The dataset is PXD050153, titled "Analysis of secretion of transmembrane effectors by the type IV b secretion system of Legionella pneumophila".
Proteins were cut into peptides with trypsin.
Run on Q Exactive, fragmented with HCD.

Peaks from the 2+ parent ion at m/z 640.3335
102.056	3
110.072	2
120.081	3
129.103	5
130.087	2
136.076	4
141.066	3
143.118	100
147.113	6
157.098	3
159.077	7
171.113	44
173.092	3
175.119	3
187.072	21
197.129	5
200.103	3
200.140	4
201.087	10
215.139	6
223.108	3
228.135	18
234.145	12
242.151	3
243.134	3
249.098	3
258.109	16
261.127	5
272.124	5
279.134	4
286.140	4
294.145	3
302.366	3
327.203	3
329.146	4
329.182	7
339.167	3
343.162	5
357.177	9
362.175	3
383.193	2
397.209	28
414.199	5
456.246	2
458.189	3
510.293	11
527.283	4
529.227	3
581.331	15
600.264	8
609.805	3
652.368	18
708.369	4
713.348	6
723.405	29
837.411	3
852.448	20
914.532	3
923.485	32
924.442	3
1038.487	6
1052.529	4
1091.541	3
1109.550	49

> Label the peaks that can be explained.
y1 +K at 147.113, y2 +S at 234.145, y3 +Y at 397.209, y4 +I at 510.293, y5 +A at 581.331, y6 +A at 652.368, y7 +A at 723.405, y8 +E at 852.448, y9 +A at 923.485, y10 +E at 1052.529, y11 +G at 1109.550, b2 +AV at 171.113, b3 +G at 228.135, b4 +E at 357.177, y1-H2O at 129.103, y1-NH3 at 130.087, y11-H2O at 1091.541, b4-H2O at 339.167, a2 at 143.118, a3 at 200.140, a4 at 329.182, internal VG at 157.098, internal GE-CO at 159.077, internal EA-CO at 173.092, internal GE at 187.072, internal EA at 201.087, internal GEA at 258.109, internal AEA at 272.124, internal VGE at 286.140, internal AAAI at 327.203, internal AEAA at 343.162, imm E at 102.056, imm Y at 136.076

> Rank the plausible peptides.
AVGEAEAAAIYSK
ID confidence: secure